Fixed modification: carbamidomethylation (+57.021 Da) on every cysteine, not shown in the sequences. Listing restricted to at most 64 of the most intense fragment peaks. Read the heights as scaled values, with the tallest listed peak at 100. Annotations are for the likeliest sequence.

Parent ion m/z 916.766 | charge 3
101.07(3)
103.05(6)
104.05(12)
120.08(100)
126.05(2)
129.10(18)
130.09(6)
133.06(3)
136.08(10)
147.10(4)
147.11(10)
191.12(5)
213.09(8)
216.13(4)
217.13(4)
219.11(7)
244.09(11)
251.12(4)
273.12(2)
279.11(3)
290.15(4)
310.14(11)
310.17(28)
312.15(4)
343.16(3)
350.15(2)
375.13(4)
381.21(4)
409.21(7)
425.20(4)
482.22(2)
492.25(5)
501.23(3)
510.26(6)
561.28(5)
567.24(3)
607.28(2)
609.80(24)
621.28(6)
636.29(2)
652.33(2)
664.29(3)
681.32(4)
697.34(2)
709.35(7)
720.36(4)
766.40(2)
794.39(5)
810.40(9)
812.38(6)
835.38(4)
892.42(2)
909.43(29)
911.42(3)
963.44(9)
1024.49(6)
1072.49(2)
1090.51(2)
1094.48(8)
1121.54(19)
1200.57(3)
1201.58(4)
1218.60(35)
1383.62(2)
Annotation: 147.11 is y1 | 310.17 is y2 | 425.20 is y3 | 652.33 is y5 | 709.35 is y6 | 810.40 is y7 | 1024.49 is y9 | 1121.54 is y10 | 561.28 is y10++ | 1218.60 is y11 | 609.80 is y11++ | 492.25 is b4 | 621.28 is b5 | 720.36 is b6 | 835.38 is b7 | 963.44 is b8 | 482.22 is b8++ | 1094.48 is b9 | 1383.62 is b12 | 129.10 is y1-H2O | 130.09 is y1-NH3 | 1201.58 is y11-NH3 | 191.12 is internal FA-CO | 213.09 is internal PD | 216.13 is internal SK | 219.11 is internal FA | 244.09 is internal DQ | 251.12 is internal MF-CO | 273.12 is internal TGN | 279.11 is internal MF | 290.15 is internal FAA | 310.14 is internal PPD | 312.15 is internal PDV | 343.16 is internal VDQ | 350.15 is internal MFA | 375.13 is internal DQM | 409.21 is internal PPDV | 510.26 is internal PPDVT | 101.07 is imm Q | 104.05 is imm M | 120.08 is imm F | 136.08 is imm Y
Sequence: FSKEEVDQMFAAFPPDVTGNLDYK - 99%
Modified residues: none
Explained intensity: 81%
Bonds covered: 16 of 23
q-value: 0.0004
Protein: Myosin regulatory light chain 2, ventricular/cardiac muscle isoform (MYL2, P10916)
Protein's organism: Homo sapiens
Precursor neutral mass: 2747.276 Da
Residues whose order the peaks leave open: F1-E4, F10-A12, D16-V17, N20-L21

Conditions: The sample was taken from Homo sapiens. Explants labelled with 13C6-lysine 18-24 h; cryo-milled tissue optionally chondroitinase ABC treated, sequential GnHCl then RapiGest extraction, FASP tryptic digestion; label-free LC-MS/MS on Q Exactive. Experimental condition: material: normal palmar fascia explant tissue; clinical group: normal (carpal tunnel surgery control). Cleavage enzyme: trypsin. Instrument used: Q Exactive.